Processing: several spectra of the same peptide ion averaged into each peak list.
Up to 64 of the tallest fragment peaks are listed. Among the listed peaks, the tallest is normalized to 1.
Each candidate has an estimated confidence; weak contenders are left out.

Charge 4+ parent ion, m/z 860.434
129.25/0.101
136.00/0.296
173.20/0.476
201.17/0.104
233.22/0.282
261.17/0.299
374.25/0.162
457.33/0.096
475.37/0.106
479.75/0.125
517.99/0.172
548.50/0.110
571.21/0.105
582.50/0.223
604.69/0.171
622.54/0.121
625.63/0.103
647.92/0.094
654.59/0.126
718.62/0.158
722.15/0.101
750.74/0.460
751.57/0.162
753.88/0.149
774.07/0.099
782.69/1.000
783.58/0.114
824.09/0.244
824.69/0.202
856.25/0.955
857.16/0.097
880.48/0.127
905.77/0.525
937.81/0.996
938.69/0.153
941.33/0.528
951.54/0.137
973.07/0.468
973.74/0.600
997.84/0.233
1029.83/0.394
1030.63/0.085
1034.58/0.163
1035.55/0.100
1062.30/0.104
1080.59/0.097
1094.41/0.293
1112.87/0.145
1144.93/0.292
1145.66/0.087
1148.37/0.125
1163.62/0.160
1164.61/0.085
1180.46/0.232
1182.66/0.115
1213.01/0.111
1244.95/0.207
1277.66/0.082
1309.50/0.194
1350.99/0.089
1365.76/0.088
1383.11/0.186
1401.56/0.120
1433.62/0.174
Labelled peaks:
mz,ion
782.69,y14²⁺
937.81,y16²⁺
173.20,a2
973.07,y17²⁺
1029.83,y18²⁺
136.00,imm. Y
1094.41,y19²⁺
1144.93,y20²⁺
1180.46,y21²⁺
1244.95,y22²⁺
1309.50,y23²⁺
1383.11,y24²⁺
1433.62,y25²⁺
1163.62,b21-H2O²⁺
718.62,y12²⁺
753.88,y13²⁺
951.54,b8
654.59,y11²⁺
479.75,y8²⁺
548.50,y9²⁺
571.21,y15³⁺
201.17,b2
625.63,y16³⁺
1080.59,b9
Ranking:
1) TVPYLTFEEATELAYFGAQVLHPQSM(ox)RPAR	0.99
PTMs: oxidation on M26
Intensity explained: 45%
Backbone bonds with an ion: 18 of 29

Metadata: The sample was taken from Zea mays. The experiment used HCD for fragmentation. MS2 resolution: low (0.5 m/z tolerance).